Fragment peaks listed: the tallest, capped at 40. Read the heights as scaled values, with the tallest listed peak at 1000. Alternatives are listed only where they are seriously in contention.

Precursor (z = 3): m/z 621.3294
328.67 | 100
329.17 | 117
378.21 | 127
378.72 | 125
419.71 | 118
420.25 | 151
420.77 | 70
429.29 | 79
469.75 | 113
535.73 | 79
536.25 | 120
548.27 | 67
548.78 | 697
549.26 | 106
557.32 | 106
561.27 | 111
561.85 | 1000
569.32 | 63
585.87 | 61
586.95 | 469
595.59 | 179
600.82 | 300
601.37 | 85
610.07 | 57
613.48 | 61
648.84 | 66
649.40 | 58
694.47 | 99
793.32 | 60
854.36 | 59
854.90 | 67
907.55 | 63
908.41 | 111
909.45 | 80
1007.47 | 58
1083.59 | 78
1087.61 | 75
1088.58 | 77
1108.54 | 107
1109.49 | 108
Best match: (+304.21)-N(+0.98)HVVTVDGSVWSTR
Conf.: 95%
Theoretical neutral mass: 1860.9655 Da; Precursor mass error: +0.5 ppm; Explained intensity: 16%; Bonds covered: 7 of 13; Order not shown by the fragments: T5-V6, G8-V10, W11-R14
Identified fragments:
b1 420.25
b4^2+ 378.21
b7^2+ 536.25
b3^2+ 329.17
b8-18 1109.49
b2 557.32
y4 549.26
y8 907.55

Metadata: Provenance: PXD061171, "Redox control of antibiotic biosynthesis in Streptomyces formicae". Species: Streptomyces formicae. Sample details: material: whole-cell biomass; medium: SFM agar; time: 5 days growth. The peptides come from proteins digested with trypsin. The peptide ions were fragmented by CID; the mass spectrometer was Orbitrap Eclipse. Fragment tolerance: 0.5 m/z.